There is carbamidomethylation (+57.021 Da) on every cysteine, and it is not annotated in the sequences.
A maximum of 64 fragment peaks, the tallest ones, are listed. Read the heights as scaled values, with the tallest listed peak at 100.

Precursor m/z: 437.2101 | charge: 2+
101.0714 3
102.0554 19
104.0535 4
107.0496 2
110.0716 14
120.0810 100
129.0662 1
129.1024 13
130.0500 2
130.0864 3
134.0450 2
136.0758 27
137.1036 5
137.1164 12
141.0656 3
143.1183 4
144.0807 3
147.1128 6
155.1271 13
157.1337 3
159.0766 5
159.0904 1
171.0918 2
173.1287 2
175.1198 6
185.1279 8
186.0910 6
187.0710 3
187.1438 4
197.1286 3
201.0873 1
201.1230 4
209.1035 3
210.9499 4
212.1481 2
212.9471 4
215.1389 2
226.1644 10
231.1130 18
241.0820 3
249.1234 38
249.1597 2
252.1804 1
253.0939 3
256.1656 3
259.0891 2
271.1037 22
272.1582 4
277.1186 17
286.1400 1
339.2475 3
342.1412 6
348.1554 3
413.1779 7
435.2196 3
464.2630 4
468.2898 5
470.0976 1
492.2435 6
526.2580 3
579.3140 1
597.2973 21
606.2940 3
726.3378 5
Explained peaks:
134.0450 y1
271.1037 y2
342.1412 y3
413.1779 y4
526.2580 y5
597.2973 y6
726.3378 y7
277.1186 b2
348.1554 b3
253.0939 y2-H2O
249.1234 a2
157.1337 int. AL-CO
185.1279 int. AL
201.0873 int. EA
209.1035 int. AH
256.1656 int. ALA
102.0554 imm E
110.0716 imm H
120.0810 imm F
Leading candidate: FEALAAHD, probability 0.99
Formula: C39H56N10O13; Theoretical neutral mass: 872.4028 Da; Precursor mass error: +3.2 ppm; Taxon: Homo sapiens; Stretches of unproven order: none

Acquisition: Sample origin: Homo sapiens. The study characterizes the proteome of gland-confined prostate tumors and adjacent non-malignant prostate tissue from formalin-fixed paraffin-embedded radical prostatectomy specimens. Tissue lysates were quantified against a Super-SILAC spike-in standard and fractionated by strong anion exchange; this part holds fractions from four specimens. Recorded for this sample: material: prostate tissue (FFPE); method: Super-SILAC spike-in, Q Exactive; extract: whole cell protein extract, FASP, SAX fractionated. Fragmentation | HCD.